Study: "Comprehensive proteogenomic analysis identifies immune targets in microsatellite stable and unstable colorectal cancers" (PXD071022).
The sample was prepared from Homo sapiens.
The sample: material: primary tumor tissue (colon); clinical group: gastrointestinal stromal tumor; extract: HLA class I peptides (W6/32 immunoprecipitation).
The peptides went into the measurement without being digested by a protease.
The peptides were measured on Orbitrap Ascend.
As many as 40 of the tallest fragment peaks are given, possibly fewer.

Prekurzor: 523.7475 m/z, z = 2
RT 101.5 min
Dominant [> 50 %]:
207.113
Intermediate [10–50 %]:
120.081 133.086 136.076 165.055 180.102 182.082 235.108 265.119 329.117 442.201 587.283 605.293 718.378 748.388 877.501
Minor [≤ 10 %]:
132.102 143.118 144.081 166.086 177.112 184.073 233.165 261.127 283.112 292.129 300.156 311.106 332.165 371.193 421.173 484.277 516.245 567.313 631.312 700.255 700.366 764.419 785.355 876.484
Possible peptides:
1. SFGELALM(+15.99)Y, probability 0.99
Monoisotopic mass: 1045.4790 Da | Precursor mass error: +1.3 ppm | Matched intensity: 75% | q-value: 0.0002
Annotation: 120.081 is immonium F, 136.076 is immonium Y, 182.082 is y1, 207.113 is a2, 235.108 is b2, 261.127 is int(LM(+15.99)), 265.119 is y2-CH4SO, 292.129 is b3, 300.156 is int(GEL), 311.106 is y2-H2O, 329.117 is y2, 332.165 is int(ALM(+15.99)), 371.193 is int(GELA), 421.173 is b4, 442.201 is y3, 516.245 is b5-H2O, 587.283 is b6-H2O, 605.293 is b6, 700.366 is b7-H2O, 718.378 is b7, 748.388 is y7-CH4SO